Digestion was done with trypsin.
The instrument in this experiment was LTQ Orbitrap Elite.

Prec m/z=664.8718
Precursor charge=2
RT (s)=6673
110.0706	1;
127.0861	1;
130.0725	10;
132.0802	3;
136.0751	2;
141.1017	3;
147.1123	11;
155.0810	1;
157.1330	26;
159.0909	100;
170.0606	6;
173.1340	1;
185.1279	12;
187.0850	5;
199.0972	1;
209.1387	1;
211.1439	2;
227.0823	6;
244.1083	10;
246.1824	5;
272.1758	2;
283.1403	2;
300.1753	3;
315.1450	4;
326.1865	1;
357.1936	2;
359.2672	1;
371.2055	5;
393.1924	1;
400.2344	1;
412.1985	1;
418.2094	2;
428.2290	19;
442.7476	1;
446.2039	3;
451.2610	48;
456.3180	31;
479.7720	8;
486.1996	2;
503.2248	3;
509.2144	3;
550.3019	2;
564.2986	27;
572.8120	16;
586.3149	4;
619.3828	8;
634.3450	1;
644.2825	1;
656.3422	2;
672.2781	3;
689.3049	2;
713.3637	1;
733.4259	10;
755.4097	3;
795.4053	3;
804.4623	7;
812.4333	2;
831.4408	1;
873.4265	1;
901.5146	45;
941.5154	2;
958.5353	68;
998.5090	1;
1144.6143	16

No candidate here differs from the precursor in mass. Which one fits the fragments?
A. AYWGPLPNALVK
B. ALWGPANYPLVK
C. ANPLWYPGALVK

Choice B (ALWGPANYPLVK).

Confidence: almost certain
Explained peaks:
159.0909	immonium W
958.5353	y9
451.2610	y8 2+
901.5146	y8
456.3180	y4
564.2986	y10-NH3 2+
157.1330	a2
428.2290	b4
1144.6143	y10
572.8120	y10 2+
185.1279	b2
147.1123	y1
244.1083	int. WG
733.4259	y6
479.7720	y9 2+
619.3828	y5
804.4623	y7
246.1824	y2
371.2055	b3
446.2039	int. PANY
283.1403	int. PAN
656.3422	int. PANYPL
941.5154	y9-NH3
136.0751	immonium Y
211.1439	int. PL
357.1936	int. LWG
359.2672	y3
155.0810	int. GP
412.1985	int. WGPA
400.2344	a4
873.4265	b8
442.7476	y8-NH3 2+
127.0861	int. GP-CO